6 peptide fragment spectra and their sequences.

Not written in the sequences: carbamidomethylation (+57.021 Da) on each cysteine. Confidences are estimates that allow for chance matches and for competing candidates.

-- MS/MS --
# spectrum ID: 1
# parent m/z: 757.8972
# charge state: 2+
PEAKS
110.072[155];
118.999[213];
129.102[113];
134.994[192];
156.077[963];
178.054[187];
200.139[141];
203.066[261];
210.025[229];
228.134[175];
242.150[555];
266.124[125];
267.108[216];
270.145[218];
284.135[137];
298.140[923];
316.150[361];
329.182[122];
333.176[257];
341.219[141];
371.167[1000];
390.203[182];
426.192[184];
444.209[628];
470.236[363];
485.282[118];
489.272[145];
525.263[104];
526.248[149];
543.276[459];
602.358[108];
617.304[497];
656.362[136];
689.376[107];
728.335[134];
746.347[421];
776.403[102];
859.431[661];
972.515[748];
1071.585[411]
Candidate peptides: {"DSLQVILEFVSQH": "almost certain"}
PTMs: none; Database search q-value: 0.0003; Residues whose order the peaks leave open: D1-S2
Assigned peaks: 110.072 [H immonium], 156.077 [y1], 200.139 [int QV-CO], 203.066 [b2], 228.134 [int QV], 242.150 [int LQ], 266.124 [y2-H2O], 267.108 [y2-NH3], 284.135 [y2], 298.140 [b3-H2O], 316.150 [b3], 329.182 [int SLQ], 341.219 [int LQV], 371.167 [y3], 390.203 [int LEF], 444.209 [b4], 470.236 [y4], 489.272 [int LEFV], 525.263 [b5-H2O], 526.248 [b5-NH3], 543.276 [b5], 617.304 [y5], 656.362 [b6], 728.335 [y6-H2O], 746.347 [y6], 859.431 [y7], 972.515 [y8], 1071.585 [y9]

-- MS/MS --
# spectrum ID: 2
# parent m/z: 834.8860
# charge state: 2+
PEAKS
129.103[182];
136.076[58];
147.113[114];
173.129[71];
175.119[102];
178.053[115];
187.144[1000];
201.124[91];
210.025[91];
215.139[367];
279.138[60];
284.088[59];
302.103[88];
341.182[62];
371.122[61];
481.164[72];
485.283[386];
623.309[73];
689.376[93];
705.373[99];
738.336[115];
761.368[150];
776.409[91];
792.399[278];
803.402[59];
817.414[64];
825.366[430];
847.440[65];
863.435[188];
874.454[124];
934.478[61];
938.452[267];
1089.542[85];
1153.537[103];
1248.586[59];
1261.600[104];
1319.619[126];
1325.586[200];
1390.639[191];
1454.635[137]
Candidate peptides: {"TIEGDSQLSDEM(ox)SIK": "almost certain"}
PTMs: oxidation on M12; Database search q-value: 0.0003; Residues whose order the peaks leave open: T1-I2, G4-D5, S6-Q7, E11-I14
Assigned peaks: 129.103 [y1-H2O], 147.113 [y1], 173.129 [int LS-CO], 187.144 [a2], 201.124 [int LS], 215.139 [b2], 623.309 [y5], 738.336 [y6], 761.368 [y7-CH4SO], 825.366 [y7], 874.454 [y8-CH4SO], 938.452 [y8], 1089.542 [y10-CH4SO], 1153.537 [y10], 1261.600 [y12-CH4SO], 1325.586 [y12], 1390.639 [y13-CH4SO], 1454.635 [y13]

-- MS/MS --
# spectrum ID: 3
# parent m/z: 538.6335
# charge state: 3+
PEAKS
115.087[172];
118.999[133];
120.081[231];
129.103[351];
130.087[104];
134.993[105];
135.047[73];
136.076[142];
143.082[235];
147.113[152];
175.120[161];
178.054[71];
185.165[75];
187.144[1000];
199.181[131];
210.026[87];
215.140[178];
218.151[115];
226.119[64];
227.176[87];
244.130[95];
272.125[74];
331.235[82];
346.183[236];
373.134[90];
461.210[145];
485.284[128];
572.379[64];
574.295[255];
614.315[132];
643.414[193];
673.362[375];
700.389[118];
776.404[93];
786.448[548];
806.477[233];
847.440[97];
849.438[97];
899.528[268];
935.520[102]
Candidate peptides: {"TIADADKIIVLDNGR": "almost certain"}
PTMs: none; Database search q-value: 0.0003; Residues whose order the peaks leave open: T1-I2, A3-K7, N13-G14
Assigned peaks: 175.120 [y1], 187.144 [a2], 199.181 [int II-CO], 215.140 [b2], 227.176 [int II], 244.130 [int DK], 346.183 [y3], 373.134 [int ADAD], 461.210 [y4], 574.295 [y5], 673.362 [y6], 700.389 [y13^2+], 786.448 [y7], 899.528 [y8]

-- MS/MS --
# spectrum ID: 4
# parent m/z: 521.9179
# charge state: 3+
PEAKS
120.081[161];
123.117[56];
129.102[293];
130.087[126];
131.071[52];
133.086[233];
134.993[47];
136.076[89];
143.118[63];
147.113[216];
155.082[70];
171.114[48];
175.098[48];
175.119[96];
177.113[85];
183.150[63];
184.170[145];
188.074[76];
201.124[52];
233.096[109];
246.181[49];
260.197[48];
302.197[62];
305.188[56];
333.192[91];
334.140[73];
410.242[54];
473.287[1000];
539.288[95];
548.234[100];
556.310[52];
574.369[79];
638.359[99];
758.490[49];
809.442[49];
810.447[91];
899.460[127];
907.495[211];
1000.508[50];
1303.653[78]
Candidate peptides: {"MEDGDEEALKIWK": "highly likely"}
PTMs: none; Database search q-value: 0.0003; Residues whose order the peaks leave open: M1-E2, D3-E7, A8-L9, K10-I11
Assigned peaks: 129.102 [y1-H2O], 130.087 [y1-NH3], 147.113 [y1], 233.096 [a2], 333.192 [y2], 574.369 [y4], 758.490 [y6], 1303.653 [y11]

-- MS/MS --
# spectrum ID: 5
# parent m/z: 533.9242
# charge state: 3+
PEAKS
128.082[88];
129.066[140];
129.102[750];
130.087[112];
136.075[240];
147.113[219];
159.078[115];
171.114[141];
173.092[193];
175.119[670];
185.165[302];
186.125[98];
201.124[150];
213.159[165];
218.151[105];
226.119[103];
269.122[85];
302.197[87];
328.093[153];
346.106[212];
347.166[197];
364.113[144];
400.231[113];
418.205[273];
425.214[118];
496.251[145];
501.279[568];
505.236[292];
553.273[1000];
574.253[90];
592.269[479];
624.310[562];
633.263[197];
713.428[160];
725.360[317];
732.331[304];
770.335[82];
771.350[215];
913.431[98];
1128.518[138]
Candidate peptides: {"IDDKSQSTTAGAYSR": "almost certain"}
PTMs: none; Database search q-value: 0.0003; Residues whose order the peaks leave open: I1-K4, S5-Q6, S7-T8, Y13-S14
Assigned peaks: 136.075 [Y immonium], 175.119 [y1], 201.124 [a2], 425.214 [y3], 496.251 [y4], 553.273 [y5], 624.310 [y6], 725.360 [y7], 913.431 [y9], 1128.518 [y11]

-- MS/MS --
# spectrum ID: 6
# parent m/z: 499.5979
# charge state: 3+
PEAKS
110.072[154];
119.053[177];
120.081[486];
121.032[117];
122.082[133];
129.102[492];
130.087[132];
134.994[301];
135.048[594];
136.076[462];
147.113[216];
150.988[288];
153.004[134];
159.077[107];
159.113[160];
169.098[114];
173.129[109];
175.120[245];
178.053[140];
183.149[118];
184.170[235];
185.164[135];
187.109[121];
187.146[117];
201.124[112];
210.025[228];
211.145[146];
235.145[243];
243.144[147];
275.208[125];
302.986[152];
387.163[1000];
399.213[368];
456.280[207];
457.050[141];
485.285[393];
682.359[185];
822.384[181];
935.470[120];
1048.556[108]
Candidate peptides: {"TGTLTQNVMEFKK": "highly likely"}
PTMs: none; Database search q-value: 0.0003; Residues whose order the peaks leave open: T1-G2, T3-V8, M9-F11
Assigned peaks: 120.081 [F immonium], 129.102 [y1-H2O], 130.087 [y1-NH3], 147.113 [y1], 159.077 [b2], 275.208 [y2], 682.359 [y5]

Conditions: Species listed for the study: Chlamydomonas reinhardtii and Saccharomyces cerevisiae. Yeast grown in full glucose medium, glass-bead lysis, GFP-Trap pull-down, on-bead trypsin digest, C18 stage tips; 30 cm C18 column, 90 min gradient, Q Exactive HF, data-dependent top15 HCD. Digest: trypsin. The instrument was Q Exactive HF. Peaks come from MaxQuant's processed lists, in which most multiply charged fragments are given as 1+.